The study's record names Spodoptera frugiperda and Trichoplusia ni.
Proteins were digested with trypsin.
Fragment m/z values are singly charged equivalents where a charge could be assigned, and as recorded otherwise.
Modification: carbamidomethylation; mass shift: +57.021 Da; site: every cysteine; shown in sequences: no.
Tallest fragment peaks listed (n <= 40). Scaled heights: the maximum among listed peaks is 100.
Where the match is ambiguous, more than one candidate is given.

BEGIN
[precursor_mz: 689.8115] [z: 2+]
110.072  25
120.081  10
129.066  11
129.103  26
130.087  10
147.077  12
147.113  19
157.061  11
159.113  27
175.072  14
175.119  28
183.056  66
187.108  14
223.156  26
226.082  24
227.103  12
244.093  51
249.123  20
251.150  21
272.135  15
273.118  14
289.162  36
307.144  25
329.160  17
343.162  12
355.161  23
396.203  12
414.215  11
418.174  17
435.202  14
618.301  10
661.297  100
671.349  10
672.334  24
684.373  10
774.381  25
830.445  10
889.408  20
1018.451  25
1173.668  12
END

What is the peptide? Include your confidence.
1. SSSVEDLPEQCK (prob. 0.99)

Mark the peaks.
y5 (661.30); b3-18 (244.09); internal-SV-28 (159.11); y1-18 (129.10); y6 (774.38); y2 (307.14); y8 (1018.45); internal-PEQ (355.16); y7 (889.41); y1 (147.11); y3-17 (418.17); b2 (175.07); internal-SV (187.11); y3 (435.20); a2 (147.08); b4-18 (343.16); internal-PE (227.10); b2-18 (157.06); y1-17 (130.09)

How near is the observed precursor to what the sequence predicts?
m/z (calc) = 689.8114; error = +0.2 ppm.

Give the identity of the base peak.
At m/z 661.297: y5, corresponding to the last 5 residues (PEQCK), charge 1+.

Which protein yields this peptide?
TBC1 domain family member 15 (LOC118265313, A0A9R0E9U1, Spodoptera frugiperda), residues 4 to 15.

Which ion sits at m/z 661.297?
The peak at m/z 661.297 is y5: the last 5 residues (PEQCK), charge 1+.